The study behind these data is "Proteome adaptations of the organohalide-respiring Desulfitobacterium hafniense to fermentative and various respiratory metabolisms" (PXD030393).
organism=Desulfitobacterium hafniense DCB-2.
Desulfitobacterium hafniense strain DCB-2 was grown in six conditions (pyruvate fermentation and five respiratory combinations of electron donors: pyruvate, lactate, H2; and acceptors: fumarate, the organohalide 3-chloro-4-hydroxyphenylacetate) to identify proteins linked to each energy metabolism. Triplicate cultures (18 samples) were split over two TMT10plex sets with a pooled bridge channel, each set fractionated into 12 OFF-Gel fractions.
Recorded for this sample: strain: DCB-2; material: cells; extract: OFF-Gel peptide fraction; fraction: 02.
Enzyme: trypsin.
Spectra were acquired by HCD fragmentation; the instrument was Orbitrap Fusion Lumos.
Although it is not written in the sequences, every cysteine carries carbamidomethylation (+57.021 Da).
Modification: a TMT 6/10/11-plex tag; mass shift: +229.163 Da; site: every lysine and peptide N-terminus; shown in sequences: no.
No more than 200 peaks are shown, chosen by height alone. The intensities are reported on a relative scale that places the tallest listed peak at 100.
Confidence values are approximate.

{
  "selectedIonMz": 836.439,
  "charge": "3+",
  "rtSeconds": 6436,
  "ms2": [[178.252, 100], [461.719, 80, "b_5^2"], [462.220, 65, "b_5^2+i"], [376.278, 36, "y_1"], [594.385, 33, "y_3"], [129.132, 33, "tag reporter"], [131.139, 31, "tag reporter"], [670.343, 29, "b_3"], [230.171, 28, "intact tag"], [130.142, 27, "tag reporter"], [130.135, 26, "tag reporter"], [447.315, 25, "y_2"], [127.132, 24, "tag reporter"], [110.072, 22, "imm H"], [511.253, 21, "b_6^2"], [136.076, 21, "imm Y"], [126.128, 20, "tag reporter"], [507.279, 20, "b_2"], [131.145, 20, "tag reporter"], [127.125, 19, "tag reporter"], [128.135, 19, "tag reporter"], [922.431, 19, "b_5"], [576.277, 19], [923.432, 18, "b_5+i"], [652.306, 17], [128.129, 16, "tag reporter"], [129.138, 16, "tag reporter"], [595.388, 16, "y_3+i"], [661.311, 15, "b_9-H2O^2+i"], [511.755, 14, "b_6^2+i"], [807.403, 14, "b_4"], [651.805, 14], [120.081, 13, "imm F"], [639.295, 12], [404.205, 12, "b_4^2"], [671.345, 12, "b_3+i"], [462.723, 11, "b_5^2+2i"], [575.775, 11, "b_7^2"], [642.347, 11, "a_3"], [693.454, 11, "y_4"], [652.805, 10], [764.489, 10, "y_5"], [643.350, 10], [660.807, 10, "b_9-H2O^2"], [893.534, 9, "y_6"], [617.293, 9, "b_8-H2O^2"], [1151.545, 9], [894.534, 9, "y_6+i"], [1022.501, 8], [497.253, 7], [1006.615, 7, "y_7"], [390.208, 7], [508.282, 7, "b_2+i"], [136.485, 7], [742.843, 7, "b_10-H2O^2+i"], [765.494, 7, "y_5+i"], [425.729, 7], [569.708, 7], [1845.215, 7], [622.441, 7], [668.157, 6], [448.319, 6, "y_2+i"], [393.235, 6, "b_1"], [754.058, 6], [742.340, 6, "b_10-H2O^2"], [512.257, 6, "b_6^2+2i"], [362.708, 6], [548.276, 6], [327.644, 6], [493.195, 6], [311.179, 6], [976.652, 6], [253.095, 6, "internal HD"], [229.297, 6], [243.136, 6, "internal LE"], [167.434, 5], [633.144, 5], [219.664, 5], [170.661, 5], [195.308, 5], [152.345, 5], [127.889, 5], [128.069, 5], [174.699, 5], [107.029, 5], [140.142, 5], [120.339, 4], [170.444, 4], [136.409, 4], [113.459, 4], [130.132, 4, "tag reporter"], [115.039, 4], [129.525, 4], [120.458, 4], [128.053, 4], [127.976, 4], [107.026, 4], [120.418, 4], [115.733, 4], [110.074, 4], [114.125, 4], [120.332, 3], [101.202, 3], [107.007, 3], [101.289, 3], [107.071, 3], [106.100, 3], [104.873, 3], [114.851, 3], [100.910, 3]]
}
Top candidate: YNYHDVETSYLEAVFAK
Estimated probability: 0.99
Mods: only the fixed ones
Formula: C111[13C]8H173N23[15N]2O34
Theoretical neutral mass: 2506.2786 Da
Matched intensity: 68%
Bond coverage: 14 of 16
Protein match: Radical SAM domain protein (Dhaf_4341, B8FUS6)
Order not fixed by the main ion series: T8-Y10